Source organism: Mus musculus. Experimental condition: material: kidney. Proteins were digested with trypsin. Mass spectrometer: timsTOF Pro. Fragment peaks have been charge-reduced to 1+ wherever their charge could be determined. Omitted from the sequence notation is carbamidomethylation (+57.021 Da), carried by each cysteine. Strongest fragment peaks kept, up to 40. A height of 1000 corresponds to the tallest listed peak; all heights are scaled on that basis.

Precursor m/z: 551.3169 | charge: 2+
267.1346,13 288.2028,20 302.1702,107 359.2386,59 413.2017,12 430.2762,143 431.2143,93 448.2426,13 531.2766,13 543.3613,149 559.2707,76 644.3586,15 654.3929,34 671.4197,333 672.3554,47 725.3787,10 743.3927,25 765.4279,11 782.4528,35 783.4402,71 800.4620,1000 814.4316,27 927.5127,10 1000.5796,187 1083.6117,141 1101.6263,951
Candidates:
#1 TK[+72.0211]EQLAALR [90%]
PTMs: lactylation on K2; Error: +0.2 ppm; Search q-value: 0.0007; Species: Mus musculus; Measured neutral mass: 1100.619 Da
Matched peaks: 800.4620 is y7 | 1101.6263 is p | 671.4197 is y6 | 1000.5796 is y8 | 543.3613 is y5 | 430.2762 is y4 | 302.1702 is b2 | 431.2143 is b3 | 559.2707 is b4 | 783.4402 is y7-NH3 | 359.2386 is y3 | 672.3554 is b5 | 782.4528 is y7-H2O | 654.3929 is y6-NH3 | 814.4316 is b7 | 743.3927 is b6 | 288.2028 is y2 | 644.3586 is a5 | 531.2766 is a4 | 413.2017 is b3-H2O | 725.3787 is b6-H2O | 927.5127 is b8